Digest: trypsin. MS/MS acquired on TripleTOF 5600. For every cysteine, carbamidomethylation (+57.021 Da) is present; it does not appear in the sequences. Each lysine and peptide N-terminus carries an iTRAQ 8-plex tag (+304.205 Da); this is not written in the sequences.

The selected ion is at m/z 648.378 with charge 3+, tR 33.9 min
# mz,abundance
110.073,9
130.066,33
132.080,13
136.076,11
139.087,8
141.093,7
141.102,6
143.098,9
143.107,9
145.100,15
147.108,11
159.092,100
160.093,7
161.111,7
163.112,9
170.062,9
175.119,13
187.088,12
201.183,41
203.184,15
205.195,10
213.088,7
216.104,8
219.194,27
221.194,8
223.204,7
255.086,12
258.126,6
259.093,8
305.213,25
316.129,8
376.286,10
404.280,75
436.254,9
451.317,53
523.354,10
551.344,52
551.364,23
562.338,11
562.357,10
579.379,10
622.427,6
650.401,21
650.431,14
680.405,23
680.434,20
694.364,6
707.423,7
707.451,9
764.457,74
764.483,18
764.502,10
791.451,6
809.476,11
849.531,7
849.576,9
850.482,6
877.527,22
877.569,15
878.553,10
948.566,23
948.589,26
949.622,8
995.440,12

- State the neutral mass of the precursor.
  The value is 1942.112 Da, the product of (m/z − 1.00728) and 3.

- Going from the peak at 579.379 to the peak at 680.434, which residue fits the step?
  The two peaks differ by 101.055; this matches threonine (T), residue mass 101.048.

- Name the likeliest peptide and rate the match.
  VFVGGLAWETQK
Confidence: very strong

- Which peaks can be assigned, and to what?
  451.317 y1, 579.379 y2, 680.434 y3, 809.476 y4, 404.280 b1, 551.344 b2, 707.451 b4, 764.457 b5, 948.589 b7, 562.357 y2-NH3, 791.451 y4-H2O, 376.286 a1, 523.354 a2, 622.427 a3, 258.126 int(AW), 316.129 int(WE), 159.092 Imm-W, 305.213 cleaved tag

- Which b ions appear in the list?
  b1, b2, b4, b5 and b7.

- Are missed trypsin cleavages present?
  It has none.

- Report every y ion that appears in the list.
  y1, y2, y3 and y4.

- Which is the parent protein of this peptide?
  RRM domain-containing protein (Ahy_A03g015876, A0A445E1J1), residues 18 to 29.